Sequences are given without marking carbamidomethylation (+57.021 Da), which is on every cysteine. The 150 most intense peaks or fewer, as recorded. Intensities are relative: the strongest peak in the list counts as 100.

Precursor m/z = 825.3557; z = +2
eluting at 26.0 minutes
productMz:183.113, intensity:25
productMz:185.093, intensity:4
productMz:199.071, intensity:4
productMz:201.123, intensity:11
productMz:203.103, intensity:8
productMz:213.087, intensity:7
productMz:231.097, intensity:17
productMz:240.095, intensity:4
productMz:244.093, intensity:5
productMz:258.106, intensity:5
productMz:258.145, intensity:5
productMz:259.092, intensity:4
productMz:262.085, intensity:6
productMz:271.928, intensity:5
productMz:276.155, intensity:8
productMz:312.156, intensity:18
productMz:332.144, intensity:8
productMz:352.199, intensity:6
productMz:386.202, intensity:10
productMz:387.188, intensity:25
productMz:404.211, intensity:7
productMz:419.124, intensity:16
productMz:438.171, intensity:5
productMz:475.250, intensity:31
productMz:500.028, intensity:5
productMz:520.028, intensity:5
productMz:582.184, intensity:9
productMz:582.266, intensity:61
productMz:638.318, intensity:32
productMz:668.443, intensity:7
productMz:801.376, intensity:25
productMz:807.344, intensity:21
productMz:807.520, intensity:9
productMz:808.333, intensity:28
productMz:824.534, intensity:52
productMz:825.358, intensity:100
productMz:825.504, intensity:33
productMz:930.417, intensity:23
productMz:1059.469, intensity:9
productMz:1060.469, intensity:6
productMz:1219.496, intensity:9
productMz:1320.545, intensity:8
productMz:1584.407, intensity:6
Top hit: VTETCEEYYAQEK (almost certain)
Modifications: only the fixed ones
Formula: C70H104N16O28S
Theoretical neutral mass: 1648.6927 Da
Error: +2.5 ppm
Cleavages seen: 10 of 12
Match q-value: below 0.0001
Protein: Dynein heavy chain (LMXM_13_1650, E9API9)
Location: 3098-3110
Order taken from the database: V1-T2, E12-K13
Fragment matches: 276.155 y2; 404.211 y3; 475.250 y4; 638.318 y5; 801.376 y6; 930.417 y7; 1059.469 y8; 1219.496 y9; 1320.545 y10; 201.123 b2; 258.145 y2-H2O; 386.202 y3-H2O; 387.188 y3-NH3; 183.113 b2-H2O; 312.156 b3-H2O; 825.358 precursor²⁺; 203.103 internal-TE-CO; 213.087 internal-TE-H2O; 231.097 internal-TE; 258.106 internal-QE; 259.092 internal-EE; 262.085 internal-TC; 332.144 internal-TET; 419.124 internal-CEE; 582.184 internal-CEEY; 1060.469 y8 iso1

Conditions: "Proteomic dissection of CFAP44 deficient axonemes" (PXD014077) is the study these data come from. The sample was sourced from Leishmania mexicana MHOM/GT/2001/U1103. Sample details: strain: MHOM/GT/2001/U1103 Cas9 T7; material: flagellar skeletons (axonemes) of promastigotes; genotype: parental (Cas9 T7); extract: detergent- and salt-insoluble flagellar skeleton fraction. The protease used was trypsin. Instrument: Q Exactive, HCD.